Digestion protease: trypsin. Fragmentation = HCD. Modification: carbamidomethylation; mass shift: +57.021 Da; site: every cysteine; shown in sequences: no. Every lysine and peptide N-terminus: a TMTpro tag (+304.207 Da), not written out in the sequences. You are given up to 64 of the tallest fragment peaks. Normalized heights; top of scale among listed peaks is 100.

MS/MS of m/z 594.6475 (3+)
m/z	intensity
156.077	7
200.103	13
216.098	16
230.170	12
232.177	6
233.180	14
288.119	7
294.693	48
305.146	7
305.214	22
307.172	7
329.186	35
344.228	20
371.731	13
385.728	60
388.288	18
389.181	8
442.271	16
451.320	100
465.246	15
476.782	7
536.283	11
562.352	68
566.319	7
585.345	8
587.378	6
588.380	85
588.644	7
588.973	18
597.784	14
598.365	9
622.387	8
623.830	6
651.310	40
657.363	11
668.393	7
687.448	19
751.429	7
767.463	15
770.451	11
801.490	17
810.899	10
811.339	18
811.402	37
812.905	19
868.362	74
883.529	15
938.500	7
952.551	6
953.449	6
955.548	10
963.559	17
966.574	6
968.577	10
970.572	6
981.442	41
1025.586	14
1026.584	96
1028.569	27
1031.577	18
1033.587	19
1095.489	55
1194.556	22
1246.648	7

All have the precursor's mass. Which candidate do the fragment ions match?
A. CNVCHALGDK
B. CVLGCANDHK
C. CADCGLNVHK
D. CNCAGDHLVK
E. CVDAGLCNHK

Pick C, CADCGLNVHK. Number of matched b and y ions: 2 for A, 5 for B, 17 for C, 2 for D and 5 for E.

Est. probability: 99%
Peak labels:
  294.693 y2++
  305.214 intact tag
  344.228 y3++
  451.320 y1
  465.246 b1
  536.283 b2
  566.319 y7++
  588.380 y2
  588.644 precursor-H2O+++
  588.973 precursor-NH3+++
  623.830 y8++
  651.310 b3
  687.448 y3
  801.490 y4
  811.339 b4
  868.362 b5
  953.449 a6
  981.442 b6
  1095.489 b7
  1194.556 b8
  1246.648 y8